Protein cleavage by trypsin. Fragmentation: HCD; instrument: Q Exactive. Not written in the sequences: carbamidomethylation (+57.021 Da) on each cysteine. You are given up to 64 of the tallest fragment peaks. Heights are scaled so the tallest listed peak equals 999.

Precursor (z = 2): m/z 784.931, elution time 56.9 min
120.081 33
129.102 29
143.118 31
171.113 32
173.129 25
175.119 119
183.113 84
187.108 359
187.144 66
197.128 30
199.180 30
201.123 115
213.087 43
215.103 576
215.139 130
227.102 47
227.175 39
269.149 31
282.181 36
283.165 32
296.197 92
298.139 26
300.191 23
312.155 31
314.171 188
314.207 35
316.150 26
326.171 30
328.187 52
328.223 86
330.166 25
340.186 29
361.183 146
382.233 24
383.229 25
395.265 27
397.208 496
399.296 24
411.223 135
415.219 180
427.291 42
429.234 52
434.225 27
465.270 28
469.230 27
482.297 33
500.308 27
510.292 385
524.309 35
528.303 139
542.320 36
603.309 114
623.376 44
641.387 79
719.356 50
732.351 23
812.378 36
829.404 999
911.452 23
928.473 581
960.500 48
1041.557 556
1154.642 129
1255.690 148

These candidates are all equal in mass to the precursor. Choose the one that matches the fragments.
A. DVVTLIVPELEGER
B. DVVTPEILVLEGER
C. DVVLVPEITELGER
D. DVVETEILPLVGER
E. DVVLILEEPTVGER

Chosen: A (DVVTLIVPELEGER). For the b and y ions, the match counts are 14 for A, 8 for B, 7 for C, 5 for D and 5 for E.

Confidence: near certain
Fragment matches: 829.404 = y7; 928.473 = y8; 215.103 = b2; 1041.557 = y9; 397.208 = b4-H2O; 510.292 = b5-H2O; 187.108 = a2; 314.171 = b3; 415.219 = b4; 1255.690 = y11; 361.183 = y3; 528.303 = b5; 215.139 = int TL; 1154.642 = y10; 175.119 = y1; 201.123 = int VT; 603.309 = y5; 296.197 = int VTL-H2O; 328.223 = int TLI; 183.113 = int VT-H2O; 641.387 = b6; 187.144 = int TL-CO; 227.102 = int PE; 623.376 = b6-H2O; 427.291 = int VTLI; 227.175 = int LI; 812.378 = y7-NH3; 282.181 = int VVT-H2O; 314.207 = int VTL; 197.128 = int VP; 199.180 = int LI-CO; 326.171 = int VPE; 340.186 = int PEL; 500.308 = a5; 469.230 = int PELE; 173.129 = int VT-CO; 732.351 = y6; 911.452 = y8-NH3; 300.191 = int VVT